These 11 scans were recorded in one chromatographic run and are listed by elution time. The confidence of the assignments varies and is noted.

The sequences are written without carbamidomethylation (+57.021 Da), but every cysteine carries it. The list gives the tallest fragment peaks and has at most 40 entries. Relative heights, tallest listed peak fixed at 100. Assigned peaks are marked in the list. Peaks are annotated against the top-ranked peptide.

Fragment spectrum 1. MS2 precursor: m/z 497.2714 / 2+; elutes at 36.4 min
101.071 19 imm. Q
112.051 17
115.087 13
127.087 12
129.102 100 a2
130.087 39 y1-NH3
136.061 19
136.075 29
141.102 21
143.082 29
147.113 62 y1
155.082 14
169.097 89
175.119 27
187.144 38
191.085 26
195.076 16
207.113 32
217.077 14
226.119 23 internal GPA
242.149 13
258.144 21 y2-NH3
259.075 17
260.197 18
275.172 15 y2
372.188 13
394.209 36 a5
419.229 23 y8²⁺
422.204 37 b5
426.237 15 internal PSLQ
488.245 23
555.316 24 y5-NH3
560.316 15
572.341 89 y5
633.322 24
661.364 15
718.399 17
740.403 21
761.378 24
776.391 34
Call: VGPAN(-nh3)PSLQK
ID confidence: moderate, 70%
Also possible: nothing close

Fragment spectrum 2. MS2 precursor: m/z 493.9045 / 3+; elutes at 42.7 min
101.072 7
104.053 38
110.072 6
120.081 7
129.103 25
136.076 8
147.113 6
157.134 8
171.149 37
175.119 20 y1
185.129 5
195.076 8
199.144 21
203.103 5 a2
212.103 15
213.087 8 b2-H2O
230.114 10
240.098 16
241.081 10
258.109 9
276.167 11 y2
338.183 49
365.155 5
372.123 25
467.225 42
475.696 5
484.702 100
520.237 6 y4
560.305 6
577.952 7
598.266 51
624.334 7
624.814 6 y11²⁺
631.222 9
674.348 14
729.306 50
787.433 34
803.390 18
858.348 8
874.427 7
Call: TEKVDLDSAEDTR picked at isotope +1
ID confidence: moderate, 65%
Also possible: nothing close

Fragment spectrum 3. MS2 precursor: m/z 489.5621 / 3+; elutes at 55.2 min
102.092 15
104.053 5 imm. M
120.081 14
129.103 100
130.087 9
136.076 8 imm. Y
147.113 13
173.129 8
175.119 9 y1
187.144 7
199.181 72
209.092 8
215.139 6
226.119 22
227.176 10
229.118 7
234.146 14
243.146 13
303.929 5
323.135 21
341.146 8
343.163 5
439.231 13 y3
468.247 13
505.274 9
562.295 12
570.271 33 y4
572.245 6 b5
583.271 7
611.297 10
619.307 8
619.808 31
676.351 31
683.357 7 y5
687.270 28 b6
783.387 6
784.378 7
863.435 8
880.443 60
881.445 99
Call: RQN(deam)GDDPLMTYR
ID confidence: strong, 85%
Also possible: nothing close
Mass error: +1.7 ppm
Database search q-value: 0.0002
Organism: Mus musculus

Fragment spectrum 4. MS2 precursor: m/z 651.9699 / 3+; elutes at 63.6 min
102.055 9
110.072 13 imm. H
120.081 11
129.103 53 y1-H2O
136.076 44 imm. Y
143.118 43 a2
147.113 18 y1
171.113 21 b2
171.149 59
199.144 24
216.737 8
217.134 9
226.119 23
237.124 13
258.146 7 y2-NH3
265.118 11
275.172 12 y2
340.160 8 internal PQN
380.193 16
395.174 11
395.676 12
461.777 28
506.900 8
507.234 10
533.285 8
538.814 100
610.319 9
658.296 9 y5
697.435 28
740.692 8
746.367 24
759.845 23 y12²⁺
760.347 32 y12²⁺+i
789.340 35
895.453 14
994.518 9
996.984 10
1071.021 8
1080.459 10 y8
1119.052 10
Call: AVYTPQNVYCVHMDQK picked at isotope +1
ID confidence: moderate, 75%
Also possible: AVYTPQN(deam)VYCVHMDQK, very weak, 15%
The extra dalton could be deamidation or an isotope peak.
Organism: Mus musculus

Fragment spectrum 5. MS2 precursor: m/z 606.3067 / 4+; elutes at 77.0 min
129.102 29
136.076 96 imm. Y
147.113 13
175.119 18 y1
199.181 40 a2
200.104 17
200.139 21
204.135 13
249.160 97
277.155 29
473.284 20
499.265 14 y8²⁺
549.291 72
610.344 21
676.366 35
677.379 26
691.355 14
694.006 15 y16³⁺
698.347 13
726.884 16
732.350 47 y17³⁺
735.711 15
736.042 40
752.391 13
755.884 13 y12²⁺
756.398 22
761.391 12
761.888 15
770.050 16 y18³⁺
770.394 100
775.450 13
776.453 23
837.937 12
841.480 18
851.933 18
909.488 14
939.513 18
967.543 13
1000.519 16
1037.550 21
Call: LLDYYDKHFTQPHVQDFVR picked at isotope +1
ID confidence: weak, 60%
Also possible: nothing close

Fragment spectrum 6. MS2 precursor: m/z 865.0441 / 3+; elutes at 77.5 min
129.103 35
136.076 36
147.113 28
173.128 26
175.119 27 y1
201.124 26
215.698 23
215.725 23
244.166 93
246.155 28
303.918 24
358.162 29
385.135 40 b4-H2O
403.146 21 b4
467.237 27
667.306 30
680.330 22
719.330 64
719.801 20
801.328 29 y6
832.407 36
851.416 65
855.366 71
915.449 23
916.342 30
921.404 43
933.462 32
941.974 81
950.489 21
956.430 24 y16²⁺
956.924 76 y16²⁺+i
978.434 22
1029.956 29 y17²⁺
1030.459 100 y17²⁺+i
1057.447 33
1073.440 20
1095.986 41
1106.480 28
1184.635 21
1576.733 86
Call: ESDAMFAAERAPDWVDAEECHR picked at isotope +1
ID confidence: strong, 90%
Also possible: nothing close
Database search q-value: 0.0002
Organism: Mus musculus

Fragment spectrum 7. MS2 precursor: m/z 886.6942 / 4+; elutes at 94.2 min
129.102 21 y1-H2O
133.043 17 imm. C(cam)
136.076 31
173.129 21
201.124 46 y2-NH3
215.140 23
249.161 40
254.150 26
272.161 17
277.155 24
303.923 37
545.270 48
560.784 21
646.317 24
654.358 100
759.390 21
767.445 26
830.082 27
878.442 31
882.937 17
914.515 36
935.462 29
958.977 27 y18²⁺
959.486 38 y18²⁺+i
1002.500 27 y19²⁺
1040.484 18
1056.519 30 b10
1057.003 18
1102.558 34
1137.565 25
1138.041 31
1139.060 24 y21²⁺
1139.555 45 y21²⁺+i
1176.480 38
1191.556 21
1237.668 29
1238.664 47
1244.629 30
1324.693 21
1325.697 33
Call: TTIQGQEINAPICISPTAFHSIAWADGEKSTAK picked at isotope +1
ID confidence: weak, 40%
Also possible: TTIQGQEIN(deam)APICISPTAFHSIAWADGEKSTAK, very weak, 10%; TTIQGQ(deam)EINAPICISPTAFHSIAWADGEKSTAK, very weak, 5%
The extra dalton could be deamidation or an isotope peak.

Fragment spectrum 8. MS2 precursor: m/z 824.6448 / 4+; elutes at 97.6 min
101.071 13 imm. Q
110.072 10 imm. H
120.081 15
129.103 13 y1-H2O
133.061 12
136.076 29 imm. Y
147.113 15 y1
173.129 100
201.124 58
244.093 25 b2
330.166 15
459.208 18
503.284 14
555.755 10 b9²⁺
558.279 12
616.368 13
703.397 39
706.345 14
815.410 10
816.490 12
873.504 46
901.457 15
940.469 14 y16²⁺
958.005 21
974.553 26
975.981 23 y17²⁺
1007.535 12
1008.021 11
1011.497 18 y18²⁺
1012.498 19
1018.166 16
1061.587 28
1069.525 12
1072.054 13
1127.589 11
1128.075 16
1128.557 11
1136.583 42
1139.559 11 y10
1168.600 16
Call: DQCLSHLQQYAAAYQQHLAAYEQLTSEK picked at isotope +1
ID confidence: strong, 90%
Also possible: nothing close
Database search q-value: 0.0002
Organism: Mus musculus

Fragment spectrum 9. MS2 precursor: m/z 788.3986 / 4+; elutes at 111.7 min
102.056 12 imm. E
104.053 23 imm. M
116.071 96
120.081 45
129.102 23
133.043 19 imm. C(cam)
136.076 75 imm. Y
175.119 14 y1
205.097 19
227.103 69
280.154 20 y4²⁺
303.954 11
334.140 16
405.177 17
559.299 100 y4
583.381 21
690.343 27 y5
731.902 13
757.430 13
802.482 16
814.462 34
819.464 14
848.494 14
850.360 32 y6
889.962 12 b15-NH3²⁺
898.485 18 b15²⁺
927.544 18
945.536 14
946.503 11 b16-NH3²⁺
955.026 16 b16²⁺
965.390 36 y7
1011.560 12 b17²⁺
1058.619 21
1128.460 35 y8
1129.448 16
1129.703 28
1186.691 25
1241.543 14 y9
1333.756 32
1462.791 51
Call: QQWRPVLMAVTEKDLLLYDCMPWTR picked at isotope +1
ID confidence: strong, 90%
Also possible: nothing close
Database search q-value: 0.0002
Organism: Mus musculus

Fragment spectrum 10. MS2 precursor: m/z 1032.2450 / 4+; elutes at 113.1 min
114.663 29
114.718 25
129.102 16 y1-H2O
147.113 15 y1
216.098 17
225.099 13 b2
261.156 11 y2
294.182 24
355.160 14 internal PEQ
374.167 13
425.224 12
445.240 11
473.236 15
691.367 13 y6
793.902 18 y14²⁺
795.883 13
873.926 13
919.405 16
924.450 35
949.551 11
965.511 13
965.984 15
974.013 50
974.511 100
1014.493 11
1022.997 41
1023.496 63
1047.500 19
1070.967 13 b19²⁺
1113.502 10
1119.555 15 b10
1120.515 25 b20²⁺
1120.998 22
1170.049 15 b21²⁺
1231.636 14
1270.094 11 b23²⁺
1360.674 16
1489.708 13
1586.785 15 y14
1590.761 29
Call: SHPQDPIDTKDFEQECGVGVVVTPEQIEEAVESTINK picked at isotope +1
ID confidence: strong, 90%
Also possible: nothing close
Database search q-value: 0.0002
Organism: Mus musculus

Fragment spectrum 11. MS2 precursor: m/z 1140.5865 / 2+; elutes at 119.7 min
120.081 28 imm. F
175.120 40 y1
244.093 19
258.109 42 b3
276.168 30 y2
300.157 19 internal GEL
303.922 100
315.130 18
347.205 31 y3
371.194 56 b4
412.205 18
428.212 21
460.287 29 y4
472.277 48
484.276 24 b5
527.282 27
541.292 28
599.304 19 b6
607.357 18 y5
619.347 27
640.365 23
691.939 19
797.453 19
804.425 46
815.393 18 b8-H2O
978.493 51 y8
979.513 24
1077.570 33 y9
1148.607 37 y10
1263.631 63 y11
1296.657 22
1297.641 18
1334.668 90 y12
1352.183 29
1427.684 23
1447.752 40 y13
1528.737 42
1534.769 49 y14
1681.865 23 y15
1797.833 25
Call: AGELLDFSLADAVNQEFLATR
ID confidence: very strong, 99%
Also possible: nothing close
Mass error: +6.6 ppm
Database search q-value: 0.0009
Organism: Mus musculus

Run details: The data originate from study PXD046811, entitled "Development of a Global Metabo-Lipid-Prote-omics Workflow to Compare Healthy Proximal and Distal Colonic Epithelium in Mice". Sample source (organism): Mus musculus. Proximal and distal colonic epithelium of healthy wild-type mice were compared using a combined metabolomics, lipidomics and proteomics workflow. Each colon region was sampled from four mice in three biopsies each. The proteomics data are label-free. Recorded for this sample: genotype: wild type; health: healthy. Digestion: trypsin. Setup: Q Exactive HF-X, HCD.